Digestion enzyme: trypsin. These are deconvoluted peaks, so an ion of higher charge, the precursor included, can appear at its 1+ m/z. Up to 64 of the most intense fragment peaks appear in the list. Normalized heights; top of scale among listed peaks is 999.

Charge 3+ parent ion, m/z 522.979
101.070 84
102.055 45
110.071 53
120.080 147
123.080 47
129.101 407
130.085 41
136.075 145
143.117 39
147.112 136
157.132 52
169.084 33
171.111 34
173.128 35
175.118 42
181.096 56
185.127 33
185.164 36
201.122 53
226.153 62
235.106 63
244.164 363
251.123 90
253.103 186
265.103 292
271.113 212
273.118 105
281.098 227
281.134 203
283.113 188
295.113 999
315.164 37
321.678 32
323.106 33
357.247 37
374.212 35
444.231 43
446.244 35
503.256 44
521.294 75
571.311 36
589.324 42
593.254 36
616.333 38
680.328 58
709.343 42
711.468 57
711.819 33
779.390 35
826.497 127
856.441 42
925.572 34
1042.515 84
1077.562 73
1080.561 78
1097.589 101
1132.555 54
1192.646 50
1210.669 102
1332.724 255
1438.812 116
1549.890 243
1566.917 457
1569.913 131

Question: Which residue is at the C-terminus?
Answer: Lysine [K].

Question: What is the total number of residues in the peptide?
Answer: Residue count: 14.

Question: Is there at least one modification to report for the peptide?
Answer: Negative.

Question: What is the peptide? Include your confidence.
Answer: KADQKAVDLQILPK
Chance of being right: 99%
Lower-ranked matches: none found

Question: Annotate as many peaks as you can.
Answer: imm Q = 101.070; y1-H2O+ = 129.101; y1-NH3+ = 130.085; y1+ = 147.112; y2-H2O+ = 226.153; y2+ = 244.164; b3+ = 315.164; b6++ = 321.678; y3+ = 357.247; b5+ = 571.311; y6+ = 711.468; y7+ = 826.497; b8+ = 856.441; y8+ = 925.572; b10-NH3+ = 1080.561; b10+ = 1097.589; b11-H2O+ = 1192.646; b11+ = 1210.669; y13+ = 1438.812; p+ = 1566.917

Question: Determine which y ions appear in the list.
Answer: y1, y2, y3, y6, y7, y8 and y13.